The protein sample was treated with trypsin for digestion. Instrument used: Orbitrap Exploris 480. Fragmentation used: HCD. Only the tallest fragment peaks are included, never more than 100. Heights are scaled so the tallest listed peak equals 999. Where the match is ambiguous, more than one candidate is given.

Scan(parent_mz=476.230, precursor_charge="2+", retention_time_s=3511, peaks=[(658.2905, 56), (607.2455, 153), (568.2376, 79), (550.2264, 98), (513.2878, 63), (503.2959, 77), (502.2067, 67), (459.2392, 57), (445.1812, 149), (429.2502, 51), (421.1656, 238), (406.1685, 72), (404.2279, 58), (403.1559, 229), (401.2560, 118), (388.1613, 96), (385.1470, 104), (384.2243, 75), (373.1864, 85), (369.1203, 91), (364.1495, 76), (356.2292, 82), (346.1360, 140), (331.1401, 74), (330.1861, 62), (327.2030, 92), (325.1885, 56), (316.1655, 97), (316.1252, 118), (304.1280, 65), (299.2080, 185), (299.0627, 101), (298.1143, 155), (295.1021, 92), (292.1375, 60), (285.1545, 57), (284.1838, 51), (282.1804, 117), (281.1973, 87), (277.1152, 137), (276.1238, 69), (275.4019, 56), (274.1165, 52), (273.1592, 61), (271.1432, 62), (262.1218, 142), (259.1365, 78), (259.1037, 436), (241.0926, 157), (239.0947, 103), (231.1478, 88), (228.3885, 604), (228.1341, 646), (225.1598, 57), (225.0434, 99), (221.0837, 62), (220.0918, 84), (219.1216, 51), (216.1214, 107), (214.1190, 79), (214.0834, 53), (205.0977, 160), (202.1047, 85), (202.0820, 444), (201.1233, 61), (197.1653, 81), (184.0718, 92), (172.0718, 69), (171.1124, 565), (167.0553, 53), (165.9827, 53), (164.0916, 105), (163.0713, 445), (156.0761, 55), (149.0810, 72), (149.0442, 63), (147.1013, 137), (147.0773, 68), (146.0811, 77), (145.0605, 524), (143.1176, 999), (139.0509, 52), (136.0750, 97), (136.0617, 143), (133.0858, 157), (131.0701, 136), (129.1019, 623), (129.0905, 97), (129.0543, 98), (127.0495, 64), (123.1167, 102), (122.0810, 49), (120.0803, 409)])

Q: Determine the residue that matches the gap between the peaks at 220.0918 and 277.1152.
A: The gap is 57.0234, which matches glycine (G), residue mass 57.0215.

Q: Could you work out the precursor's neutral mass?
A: By the relation M = (m/z − 1.00728) × 2, M is 950.445 Da.

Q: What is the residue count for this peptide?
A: 12 residues in total.

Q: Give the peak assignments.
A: 120.0803 [immonium F], 143.1176 [a2], 145.0605 [y2-H2O], 163.0713 [y2], 171.1124 [b2], 172.0718 [internal GGG], 202.0820 [y3-H2O], 205.0977 [internal GF], 214.1190 [internal GVG], 220.0918 [y3], 228.1341 [b3], 259.1037 [y4-H2O], 277.1152 [y4], 299.2080 [a4], 327.2030 [b4], 346.1360 [y5-H2O], 356.2292 [a5], 364.1495 [y5], 384.2243 [b5], 403.1559 [y6-H2O], 421.1656 [y6], 513.2878 [b6-H2O], 550.2264 [y7-H2O], 568.2376 [y7], 607.2455 [y8-H2O]

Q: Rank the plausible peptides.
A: GLGVGFGSGGGS
Match confidence: 0.99

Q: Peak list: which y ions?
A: y2, y3, y4, y5, y6 and y7.

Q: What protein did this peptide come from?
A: Keratin, type II cytoskeletal 5 (KRT5, P13647, Homo sapiens), residues 560 to 571.

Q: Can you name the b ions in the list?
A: b2, b3, b4 and b5.

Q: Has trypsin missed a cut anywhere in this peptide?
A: No.